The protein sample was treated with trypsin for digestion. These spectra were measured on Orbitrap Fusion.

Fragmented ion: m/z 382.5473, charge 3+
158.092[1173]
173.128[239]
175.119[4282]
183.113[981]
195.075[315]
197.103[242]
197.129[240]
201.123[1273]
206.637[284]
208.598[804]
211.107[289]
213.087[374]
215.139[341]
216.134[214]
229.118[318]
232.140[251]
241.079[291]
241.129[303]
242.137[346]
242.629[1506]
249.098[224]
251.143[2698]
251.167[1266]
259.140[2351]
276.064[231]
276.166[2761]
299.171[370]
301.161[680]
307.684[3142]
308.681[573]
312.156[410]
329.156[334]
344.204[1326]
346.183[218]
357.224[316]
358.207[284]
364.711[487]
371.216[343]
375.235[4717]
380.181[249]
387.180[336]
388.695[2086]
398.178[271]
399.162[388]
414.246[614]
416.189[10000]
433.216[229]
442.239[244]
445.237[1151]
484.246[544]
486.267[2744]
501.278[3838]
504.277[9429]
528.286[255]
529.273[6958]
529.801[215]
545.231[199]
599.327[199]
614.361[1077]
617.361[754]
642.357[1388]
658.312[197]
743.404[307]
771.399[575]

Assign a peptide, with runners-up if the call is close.
SGRDIIEVTR - 0.99

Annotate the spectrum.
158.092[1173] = y_1-NH3
173.128[239] = int(VT-CO)
175.119[4282] = y_1
183.113[981] = int(VT-H2O)
195.075[315] = ?
197.103[242] = ?
197.129[240] = ?
201.123[1273] = int(VT)
206.637[284] = ?
208.598[804] = b_4^2
211.107[289] = ?
213.087[374] = ?
215.139[341] = ?
216.134[214] = ?
229.118[318] = int(DI)
232.140[251] = ?
241.079[291] = ?
241.129[303] = ?
242.137[346] = ?
242.629[1506] = ?
249.098[224] = ?
251.143[2698] = ?
251.167[1266] = ?
259.140[2351] = y_2-NH3
276.064[231] = ?
276.166[2761] = y_2
299.171[370] = ?
301.161[680] = b_3
307.684[3142] = ?
308.681[573] = ?
312.156[410] = ?
329.156[334] = int(GRD)
344.204[1326] = ?
346.183[218] = ?
357.224[316] = y_3-H2O
358.207[284] = y_3-NH3
364.711[487] = ?
371.216[343] = ?
375.235[4717] = y_3
380.181[249] = ?
387.180[336] = ?
388.695[2086] = ?
398.178[271] = b_4-H2O
399.162[388] = b_4-NH3
414.246[614] = ?
416.189[10000] = b_4
433.216[229] = ?
442.239[244] = int(GRDI)
445.237[1151] = ?
484.246[544] = ?
486.267[2744] = y_4-H2O
501.278[3838] = a_5
504.277[9429] = y_4
528.286[255] = ?
529.273[6958] = b_5
529.801[215] = y_9^2
545.231[199] = ?
599.327[199] = ?
614.361[1077] = a_6
617.361[754] = y_5
642.357[1388] = b_6
658.312[197] = ?
743.404[307] = a_7
771.399[575] = b_7

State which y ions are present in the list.
y1, y2, y3, y4, y5 and y9.

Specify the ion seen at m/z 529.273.
m/z 529.273 is labelled b_5, which refers to the first 5 residues (SGRDI), charge 1+.

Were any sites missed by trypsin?
Cleavage was missed after R3, for a total of 1.

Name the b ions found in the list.
b3, b4, b5, b6 and b7.